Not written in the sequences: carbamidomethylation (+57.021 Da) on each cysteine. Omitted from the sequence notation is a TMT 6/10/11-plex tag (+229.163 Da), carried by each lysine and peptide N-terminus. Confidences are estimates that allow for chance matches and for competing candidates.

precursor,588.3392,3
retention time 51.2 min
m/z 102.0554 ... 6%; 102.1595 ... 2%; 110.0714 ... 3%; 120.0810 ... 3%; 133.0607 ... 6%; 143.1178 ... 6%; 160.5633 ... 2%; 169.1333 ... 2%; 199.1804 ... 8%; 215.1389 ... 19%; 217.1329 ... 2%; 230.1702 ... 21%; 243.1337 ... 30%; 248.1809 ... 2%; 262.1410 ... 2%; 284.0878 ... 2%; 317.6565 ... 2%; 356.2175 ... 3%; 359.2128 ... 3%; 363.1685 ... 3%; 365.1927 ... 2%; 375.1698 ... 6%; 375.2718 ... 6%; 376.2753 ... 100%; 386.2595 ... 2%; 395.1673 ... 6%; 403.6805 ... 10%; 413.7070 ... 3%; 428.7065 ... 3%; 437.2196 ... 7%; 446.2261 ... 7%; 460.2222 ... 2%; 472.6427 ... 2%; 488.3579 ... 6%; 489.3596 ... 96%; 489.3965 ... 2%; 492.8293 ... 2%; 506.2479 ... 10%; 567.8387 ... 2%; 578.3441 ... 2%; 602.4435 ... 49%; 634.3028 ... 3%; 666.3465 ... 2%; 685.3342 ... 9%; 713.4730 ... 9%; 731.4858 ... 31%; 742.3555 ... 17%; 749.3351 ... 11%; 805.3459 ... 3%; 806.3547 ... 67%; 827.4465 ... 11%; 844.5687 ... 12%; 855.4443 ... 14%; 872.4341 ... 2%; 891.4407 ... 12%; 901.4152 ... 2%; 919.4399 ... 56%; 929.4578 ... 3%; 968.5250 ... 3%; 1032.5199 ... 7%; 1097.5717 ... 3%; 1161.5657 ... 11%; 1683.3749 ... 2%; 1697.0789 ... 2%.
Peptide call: EM(+15.99)QDGILELIK
Assignment confidence: firm, 99%
PTMs: oxidation on M2
Explained intensity: 81%
Bonds covered: 10 of 10
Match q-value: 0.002
Protein: Arginine kinase (Q9NH48)
Measured neutral mass: 1761.996 Da
Ions assigned: 102.0554 = imm(E), 215.1389 = internal-LE-CO, 230.1702 = intact tag, 243.1337 = internal-LE, 356.2175 = internal-ILE, 359.2128 = b(1), 376.2753 = y(1), 489.3596 = y(2), 506.2479 = b(2), 602.4435 = y(3), 634.3028 = b(3), 685.3342 = b(4)-CH4SO, 713.4730 = y(4)-H2O, 731.4858 = y(4), 742.3555 = b(5)-CH4SO, 749.3351 = b(4), 806.3547 = b(5), 844.5687 = y(5), 855.4443 = b(6)-CH4SO, 891.4407 = a(6), 919.4399 = b(6), 968.5250 = b(7)-CH4SO, 1032.5199 = b(7), 1097.5717 = b(8)-CH4SO, 1161.5657 = b(8)

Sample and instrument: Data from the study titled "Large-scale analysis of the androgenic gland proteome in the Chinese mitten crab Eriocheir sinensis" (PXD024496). The sample was taken from Eriocheir sinensis. The protease here was trypsin. Measured on Q Exactive HF (HCD).